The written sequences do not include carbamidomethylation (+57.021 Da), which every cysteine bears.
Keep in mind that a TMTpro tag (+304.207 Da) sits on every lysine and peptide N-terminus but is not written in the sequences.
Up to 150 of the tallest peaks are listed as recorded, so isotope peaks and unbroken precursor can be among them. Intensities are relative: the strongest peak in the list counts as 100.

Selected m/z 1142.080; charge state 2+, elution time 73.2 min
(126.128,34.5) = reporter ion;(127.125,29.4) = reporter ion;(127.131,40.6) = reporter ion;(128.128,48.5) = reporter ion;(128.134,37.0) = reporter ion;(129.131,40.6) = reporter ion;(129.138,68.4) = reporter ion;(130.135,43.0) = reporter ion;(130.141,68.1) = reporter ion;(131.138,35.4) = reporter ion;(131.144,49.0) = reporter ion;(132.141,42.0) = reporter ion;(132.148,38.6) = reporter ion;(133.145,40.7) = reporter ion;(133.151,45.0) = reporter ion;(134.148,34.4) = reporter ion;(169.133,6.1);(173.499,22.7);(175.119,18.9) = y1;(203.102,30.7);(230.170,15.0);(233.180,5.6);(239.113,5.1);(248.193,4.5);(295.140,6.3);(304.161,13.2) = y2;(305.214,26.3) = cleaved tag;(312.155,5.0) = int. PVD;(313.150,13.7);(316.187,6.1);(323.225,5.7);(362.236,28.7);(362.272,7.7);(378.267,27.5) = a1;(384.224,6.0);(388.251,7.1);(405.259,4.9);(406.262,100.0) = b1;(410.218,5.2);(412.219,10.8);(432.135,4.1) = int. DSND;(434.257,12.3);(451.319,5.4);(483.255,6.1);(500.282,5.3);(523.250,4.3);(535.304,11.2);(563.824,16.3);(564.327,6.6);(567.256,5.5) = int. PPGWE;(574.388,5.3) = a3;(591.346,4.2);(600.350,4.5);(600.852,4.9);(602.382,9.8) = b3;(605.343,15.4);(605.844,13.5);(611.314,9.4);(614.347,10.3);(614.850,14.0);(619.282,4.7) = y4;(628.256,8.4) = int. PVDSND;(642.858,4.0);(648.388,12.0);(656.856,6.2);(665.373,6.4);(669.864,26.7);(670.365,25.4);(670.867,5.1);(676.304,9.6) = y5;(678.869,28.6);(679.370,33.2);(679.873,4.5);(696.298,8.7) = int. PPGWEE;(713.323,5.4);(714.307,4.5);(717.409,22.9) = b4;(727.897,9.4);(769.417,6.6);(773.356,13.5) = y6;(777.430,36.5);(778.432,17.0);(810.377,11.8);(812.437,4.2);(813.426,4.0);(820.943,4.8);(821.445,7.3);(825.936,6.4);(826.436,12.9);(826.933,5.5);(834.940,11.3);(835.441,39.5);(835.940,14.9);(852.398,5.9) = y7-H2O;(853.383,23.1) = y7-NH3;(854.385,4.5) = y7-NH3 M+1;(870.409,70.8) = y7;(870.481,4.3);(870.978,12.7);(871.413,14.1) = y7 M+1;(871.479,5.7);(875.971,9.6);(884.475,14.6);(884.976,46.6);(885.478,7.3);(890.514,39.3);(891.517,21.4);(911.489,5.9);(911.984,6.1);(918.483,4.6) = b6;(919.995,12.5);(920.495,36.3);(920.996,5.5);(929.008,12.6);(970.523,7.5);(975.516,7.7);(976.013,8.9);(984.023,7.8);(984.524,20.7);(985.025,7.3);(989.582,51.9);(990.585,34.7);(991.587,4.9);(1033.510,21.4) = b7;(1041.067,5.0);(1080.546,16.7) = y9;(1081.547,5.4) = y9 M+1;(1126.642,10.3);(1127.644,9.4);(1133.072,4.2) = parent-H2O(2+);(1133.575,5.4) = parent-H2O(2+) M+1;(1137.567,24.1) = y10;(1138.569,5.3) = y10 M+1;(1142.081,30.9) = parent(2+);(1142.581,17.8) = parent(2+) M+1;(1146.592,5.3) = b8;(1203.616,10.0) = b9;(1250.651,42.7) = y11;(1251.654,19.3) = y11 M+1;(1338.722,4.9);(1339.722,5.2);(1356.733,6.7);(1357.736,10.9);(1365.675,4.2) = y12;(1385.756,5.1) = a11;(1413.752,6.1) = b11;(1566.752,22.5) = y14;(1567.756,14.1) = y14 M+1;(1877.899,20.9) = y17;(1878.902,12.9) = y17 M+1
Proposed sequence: TPVDSNDLGPLPPGWEER
Reliability: almost certain, 99%
Modifications: only the fixed ones | Explained intensity: 55% | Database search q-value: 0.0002 | Observed mass: 2282.145 Da | Residues the ladder does not order: P2-V3, S5-N6, P10-L11, W15-E16

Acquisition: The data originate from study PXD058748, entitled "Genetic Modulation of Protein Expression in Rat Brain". The specimen is from Rattus norvegicus. Protease for the digest: trypsin. Measured on Orbitrap Fusion (HCD).